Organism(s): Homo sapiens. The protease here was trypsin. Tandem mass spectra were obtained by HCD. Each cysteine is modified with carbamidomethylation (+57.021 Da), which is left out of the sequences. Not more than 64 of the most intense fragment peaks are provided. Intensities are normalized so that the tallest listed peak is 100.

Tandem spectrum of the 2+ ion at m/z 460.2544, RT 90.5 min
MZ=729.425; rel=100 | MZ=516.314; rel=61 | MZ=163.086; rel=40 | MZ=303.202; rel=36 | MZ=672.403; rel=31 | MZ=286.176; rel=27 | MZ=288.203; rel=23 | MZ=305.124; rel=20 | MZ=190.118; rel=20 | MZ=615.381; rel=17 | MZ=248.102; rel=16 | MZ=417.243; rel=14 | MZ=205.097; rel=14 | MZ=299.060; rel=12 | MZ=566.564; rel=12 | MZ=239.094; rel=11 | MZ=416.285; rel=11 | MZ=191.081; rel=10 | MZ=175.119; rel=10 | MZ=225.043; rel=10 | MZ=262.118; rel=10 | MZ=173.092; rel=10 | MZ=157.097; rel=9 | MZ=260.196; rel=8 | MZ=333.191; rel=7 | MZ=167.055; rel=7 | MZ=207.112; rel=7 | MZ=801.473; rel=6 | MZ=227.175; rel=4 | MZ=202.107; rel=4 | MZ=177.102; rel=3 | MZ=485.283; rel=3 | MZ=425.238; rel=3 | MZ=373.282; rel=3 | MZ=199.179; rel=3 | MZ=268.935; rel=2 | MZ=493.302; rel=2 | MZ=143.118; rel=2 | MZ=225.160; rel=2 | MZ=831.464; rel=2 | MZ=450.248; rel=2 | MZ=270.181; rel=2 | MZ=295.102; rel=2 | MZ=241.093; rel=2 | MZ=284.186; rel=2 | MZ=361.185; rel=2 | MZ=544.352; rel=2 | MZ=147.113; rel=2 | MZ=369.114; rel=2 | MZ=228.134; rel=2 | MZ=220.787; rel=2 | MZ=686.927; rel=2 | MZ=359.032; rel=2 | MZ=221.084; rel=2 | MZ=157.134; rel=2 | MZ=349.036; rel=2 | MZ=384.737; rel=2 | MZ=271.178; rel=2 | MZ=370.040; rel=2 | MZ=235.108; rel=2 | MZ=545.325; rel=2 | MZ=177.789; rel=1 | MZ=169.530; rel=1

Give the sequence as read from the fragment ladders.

Precursor (2+) at m/z 460.2544: neutral mass 918.494 Da.

Start at 19.018 (water plus a proton) and follow the y series from the C-terminus:
y1 175.119: +156.101 = R
y2 288.203: +113.084 = L/I
y3 417.243: +129.040 = E
y4 516.314: +99.071 = V
y5 615.381: +99.067 = V
y6 672.403: +57.022 = G
y7 729.425: +57.022 = G
Step from the last y ion to MH+: 190.08 = F with the terminal +43.01

b ions in order from the N-terminus, measured from a proton (1.007):
b1 191.081: +190.074 = F with the terminal +43.01
b2 248.102: +57.021 = G
b3 305.124: +57.022 = G

Peptide match (+43.01)-FGGVVELR; calc. mass 918.492 Da. The mass differences alone cannot distinguish L from I.

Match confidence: very high, 99%
Assignments: 157.097 -> int GV; 163.086 -> a1; 175.119 -> y1; 191.081 -> b1; 248.102 -> b2; 271.178 -> y2-NH3; 288.203 -> y2; 305.124 -> b3; 417.243 -> y3; 516.314 -> y4; 615.381 -> y5; 672.403 -> y6; 729.425 -> y7